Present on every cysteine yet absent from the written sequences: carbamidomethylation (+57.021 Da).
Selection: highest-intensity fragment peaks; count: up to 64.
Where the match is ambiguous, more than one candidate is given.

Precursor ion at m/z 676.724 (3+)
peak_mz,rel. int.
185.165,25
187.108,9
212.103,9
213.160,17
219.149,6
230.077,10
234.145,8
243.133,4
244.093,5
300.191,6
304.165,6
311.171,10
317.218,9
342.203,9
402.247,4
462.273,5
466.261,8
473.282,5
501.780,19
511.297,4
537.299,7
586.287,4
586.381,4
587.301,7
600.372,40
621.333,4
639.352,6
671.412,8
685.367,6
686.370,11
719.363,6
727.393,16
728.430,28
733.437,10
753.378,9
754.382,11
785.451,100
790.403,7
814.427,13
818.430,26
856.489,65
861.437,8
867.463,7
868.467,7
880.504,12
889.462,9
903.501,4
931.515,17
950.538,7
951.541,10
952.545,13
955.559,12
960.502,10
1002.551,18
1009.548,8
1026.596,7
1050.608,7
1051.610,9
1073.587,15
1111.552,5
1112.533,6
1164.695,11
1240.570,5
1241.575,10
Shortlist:
1. LVQ(+0.98)IEYALAAVAGGAPSVGIK (very strong, 99%)
Mods: deamidation on Q3 | Chemical formula: C93H154N22O28 | Monoisotopic mass: 2027.1303 Da | Intensity explained: 53% | Source protein: Proteasome subunit alpha type-2 (PSMA2, P25787) | Protein's organism: Homo sapiens | Residues the ladder does not order: L1-V2, I4-A7, P16-V18, G19-K21
Peak assignments:
185.165: a2
187.108: internal-SV
213.160: b2
243.133: internal-Q(+0.98)I
300.191: y3-NH3
317.218: y3
342.203: b3
600.372: y6
671.412: y7
728.430: y8
785.451: y9
818.430: b7
856.489: y10
931.515: b8
955.559: y11
1002.551: b9
1026.596: y12
1073.587: b10

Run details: Sample species: Homo sapiens. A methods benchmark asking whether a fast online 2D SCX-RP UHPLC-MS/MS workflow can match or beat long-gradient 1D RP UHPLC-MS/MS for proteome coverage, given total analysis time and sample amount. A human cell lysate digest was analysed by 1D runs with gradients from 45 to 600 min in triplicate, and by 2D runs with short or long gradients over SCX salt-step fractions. Sample details: run type: fraction series; material: cell lysate tryptic digest; method: 2D SCX-RP UHPLC-MS/MS, long gradients; fraction: SCX 20 mM salt step. The protein sample was treated with trypsin for digestion. The method of fragmentation was HCD.